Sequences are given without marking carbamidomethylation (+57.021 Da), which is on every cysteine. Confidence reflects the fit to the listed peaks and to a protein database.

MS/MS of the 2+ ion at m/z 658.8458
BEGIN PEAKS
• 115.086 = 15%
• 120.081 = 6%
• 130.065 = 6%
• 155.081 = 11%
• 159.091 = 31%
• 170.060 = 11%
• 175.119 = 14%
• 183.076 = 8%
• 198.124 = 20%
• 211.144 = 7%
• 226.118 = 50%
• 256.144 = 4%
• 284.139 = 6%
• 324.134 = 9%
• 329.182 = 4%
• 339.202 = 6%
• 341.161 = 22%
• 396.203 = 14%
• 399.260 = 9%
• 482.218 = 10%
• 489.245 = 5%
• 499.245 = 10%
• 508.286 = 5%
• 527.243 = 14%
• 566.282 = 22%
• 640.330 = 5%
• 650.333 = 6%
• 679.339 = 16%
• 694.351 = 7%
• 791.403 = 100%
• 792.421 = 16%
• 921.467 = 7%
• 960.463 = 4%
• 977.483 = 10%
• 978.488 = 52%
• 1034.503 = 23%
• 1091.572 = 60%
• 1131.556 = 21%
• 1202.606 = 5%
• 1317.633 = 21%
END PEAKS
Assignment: [Delta:H(2)C(2)]-AQLGEIFELDR (85%)
Calculated monoisotopic mass: 1315.6772 Da | Mass error: -0.1 ppm | Matched intensity: 39% | Backbone bonds with an ion: 6 of 10 | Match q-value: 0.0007 | Measured neutral mass: 1315.677 Da | Residues the ladder does not order: A1-Q2, F7-D10
Peak labels:
* 120.081 = F immonium
* 175.119 = y1
* 198.124 = a2
* 226.118 = b2
* 339.202 = b3
* 650.333 = precursor-NH3^2
* 679.339 = y5
* 792.421 = y6
* 921.467 = y7
* 978.488 = y8
* 1091.572 = y9
* 1202.606 = y10-NH3

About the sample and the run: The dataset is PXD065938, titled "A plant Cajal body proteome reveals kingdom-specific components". Sample origin: Nicotiana benthamiana. Sample details: material: leaf nuclear fractions and isolated Cajal bodies; extract: fluorescence-activated sorted nuclei and particles, crosslink reversed; method: label-free, Orbitrap Exploris 480, top20 HCD; pooled peak list. The enzyme used for digestion was trypsin. The peak lists were processed by MaxQuant, which moves fragments of known charge to their 1+ m/z.